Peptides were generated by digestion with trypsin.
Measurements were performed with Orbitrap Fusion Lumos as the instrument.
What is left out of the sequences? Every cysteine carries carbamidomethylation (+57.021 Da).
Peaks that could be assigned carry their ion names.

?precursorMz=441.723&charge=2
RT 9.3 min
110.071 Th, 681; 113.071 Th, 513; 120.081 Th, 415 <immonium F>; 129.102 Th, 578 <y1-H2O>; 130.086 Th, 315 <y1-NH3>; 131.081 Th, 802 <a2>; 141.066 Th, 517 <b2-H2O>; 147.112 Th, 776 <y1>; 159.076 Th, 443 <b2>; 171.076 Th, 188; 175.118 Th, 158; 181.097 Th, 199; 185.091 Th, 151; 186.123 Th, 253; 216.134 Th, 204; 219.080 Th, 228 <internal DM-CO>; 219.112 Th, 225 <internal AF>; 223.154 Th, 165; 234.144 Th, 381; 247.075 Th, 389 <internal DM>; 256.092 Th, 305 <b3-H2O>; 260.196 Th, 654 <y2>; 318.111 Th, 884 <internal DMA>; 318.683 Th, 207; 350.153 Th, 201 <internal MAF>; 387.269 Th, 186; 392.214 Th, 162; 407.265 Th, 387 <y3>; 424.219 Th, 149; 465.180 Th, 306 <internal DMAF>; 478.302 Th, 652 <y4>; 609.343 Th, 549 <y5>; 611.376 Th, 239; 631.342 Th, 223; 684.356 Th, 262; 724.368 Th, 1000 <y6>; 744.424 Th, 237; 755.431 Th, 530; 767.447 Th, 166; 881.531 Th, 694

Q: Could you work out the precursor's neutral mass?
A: Result 881.431 Da; calc: (m/z − 1.00728) × 2.

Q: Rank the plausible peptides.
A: GTDMAFLK
Est. probability: 99%

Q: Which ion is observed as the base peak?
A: The peak at m/z 724.368 comes from y6, that is, the last 6 residues (DMAFLK), charge 1+.

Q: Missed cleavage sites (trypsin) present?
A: No, none.

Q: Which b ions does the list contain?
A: b2.

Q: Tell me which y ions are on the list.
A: y1, y2, y3, y4, y5 and y6.